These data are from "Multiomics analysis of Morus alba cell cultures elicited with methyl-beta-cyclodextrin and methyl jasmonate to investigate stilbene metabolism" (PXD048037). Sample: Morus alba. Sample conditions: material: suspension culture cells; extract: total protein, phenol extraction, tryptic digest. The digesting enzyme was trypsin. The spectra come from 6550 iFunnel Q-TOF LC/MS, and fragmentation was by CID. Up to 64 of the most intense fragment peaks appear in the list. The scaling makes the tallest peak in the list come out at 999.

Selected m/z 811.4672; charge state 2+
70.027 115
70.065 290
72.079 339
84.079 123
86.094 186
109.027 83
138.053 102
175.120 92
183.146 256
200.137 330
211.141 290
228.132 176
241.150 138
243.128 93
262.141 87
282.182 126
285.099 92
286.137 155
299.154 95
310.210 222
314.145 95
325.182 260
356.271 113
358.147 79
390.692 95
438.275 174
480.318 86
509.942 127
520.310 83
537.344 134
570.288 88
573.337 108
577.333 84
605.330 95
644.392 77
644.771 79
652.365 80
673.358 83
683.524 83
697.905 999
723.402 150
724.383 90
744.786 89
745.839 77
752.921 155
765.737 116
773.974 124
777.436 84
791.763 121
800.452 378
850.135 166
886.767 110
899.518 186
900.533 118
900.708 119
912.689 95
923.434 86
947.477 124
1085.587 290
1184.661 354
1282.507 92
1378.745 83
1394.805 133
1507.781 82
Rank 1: NLPLVGEVGLGADLVR, probability 0.99
Molecular formula: C72H124N20O22
Error: -0.0 ppm
Intensity explained: 52%
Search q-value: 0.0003
Ion assignments: immonium P at 70.07, immonium V at 72.08, immonium L/I at 86.09, y1 at 175.12, a2 at 200.14, b2 at 228.13, internal-VGE at 286.14, internal-PLV at 310.21, b3 at 325.18, b4 at 438.28, b5-NH3 at 520.31, b5 at 537.34, y5 at 573.34, b6-NH3 at 577.33, y14 2+ at 697.91, b7 at 723.40, y8 at 800.45, y9 at 899.52, y11 at 1085.59, y12 at 1184.66, y14 at 1394.81